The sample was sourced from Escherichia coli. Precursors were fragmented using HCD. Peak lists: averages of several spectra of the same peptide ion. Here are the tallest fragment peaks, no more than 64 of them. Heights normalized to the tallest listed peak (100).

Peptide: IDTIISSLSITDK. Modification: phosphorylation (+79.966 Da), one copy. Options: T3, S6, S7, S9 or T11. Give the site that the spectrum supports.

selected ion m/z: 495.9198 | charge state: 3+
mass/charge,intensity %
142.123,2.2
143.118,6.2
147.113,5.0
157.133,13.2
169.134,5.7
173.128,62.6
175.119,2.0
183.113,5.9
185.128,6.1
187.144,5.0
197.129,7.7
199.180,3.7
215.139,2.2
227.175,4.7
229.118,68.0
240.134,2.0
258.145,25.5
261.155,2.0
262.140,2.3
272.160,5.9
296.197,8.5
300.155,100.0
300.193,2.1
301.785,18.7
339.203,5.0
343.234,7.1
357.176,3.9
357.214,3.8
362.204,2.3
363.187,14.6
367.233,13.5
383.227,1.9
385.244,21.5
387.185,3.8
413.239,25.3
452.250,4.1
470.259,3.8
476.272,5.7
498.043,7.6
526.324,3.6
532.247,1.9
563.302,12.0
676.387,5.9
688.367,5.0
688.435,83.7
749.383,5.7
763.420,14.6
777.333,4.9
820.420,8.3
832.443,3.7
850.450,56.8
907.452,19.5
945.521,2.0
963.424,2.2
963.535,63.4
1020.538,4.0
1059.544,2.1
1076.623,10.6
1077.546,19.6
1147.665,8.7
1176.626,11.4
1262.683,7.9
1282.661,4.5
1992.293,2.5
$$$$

Supporting ion data: y8 at 850.450, y9 at 963.535 and y10 at 1076.623. Fit: T3, not S6. y7 at 763.420, y8 at 850.450 and y9 at 963.535 will fit T3 but will not fit S7. A fit to y7 at 763.420, y8 at 850.450 and y9 at 963.535 is obtained with T3 and not with S9. With the modification at T3, the peptide reads IDT[Phospho]IISSLSITDK.

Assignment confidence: firm, 99%
Assignments: 147.11 y1 | 229.12 b2 | 262.14 y2 | 363.19 y3 | 476.27 y4 | 563.30 y5 | 676.39 y6 | 763.42 y7 | 832.44 y8-H2O | 850.45 y8 | 945.52 y9-H2O | 963.54 y9 | 1076.62 y10